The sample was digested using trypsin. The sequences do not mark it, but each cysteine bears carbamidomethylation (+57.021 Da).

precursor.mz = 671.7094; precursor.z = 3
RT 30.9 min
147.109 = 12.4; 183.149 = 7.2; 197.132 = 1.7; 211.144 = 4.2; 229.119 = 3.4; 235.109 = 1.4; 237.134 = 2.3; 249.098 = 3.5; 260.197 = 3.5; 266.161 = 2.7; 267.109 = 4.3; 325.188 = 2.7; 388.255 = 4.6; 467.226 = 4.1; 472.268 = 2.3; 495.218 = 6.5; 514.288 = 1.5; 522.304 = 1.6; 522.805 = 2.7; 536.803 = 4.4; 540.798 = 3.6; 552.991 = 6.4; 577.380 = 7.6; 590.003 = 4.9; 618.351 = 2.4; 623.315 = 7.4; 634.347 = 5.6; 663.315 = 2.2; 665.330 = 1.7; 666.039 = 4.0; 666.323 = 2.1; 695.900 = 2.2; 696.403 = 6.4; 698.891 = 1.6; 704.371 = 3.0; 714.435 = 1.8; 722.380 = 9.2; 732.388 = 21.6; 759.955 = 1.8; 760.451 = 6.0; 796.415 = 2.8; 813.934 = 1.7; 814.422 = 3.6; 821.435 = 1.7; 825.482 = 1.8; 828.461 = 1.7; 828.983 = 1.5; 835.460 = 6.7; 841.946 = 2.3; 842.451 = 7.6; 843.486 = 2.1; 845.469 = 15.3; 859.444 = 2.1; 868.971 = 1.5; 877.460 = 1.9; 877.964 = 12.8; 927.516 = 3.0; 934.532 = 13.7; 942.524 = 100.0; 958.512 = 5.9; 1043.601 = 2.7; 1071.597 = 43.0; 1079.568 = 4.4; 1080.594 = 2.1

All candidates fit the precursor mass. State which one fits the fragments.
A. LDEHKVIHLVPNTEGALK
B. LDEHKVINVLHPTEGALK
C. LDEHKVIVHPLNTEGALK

Answer: C

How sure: near certain
Annotation: y9+ at 942.524, b9+ at 1071.597, y7+ at 732.388, y8+ at 845.469, b8+ at 934.532, b6+ at 722.380, b5+ at 623.315, int(PL-CO) at 183.149, b7+ at 835.460, b4+ at 495.218, y4+ at 388.255, y10+ at 1079.568, int(EH) at 267.109, int(PL) at 211.144, a4+ at 467.226, precursor-NH3+++ at 666.039, y2+ at 260.197, int(EH-H2O) at 249.098, b2+ at 229.119, b6-H2O+ at 704.371, int(HK) at 266.161, int(PLN) at 325.188, a9+ at 1043.601, y6+ at 618.351, b15++ at 841.946, int(VH) at 237.134, y13++ at 695.900, b16++ at 877.460, y14++ at 759.955, y8-NH3+ at 828.461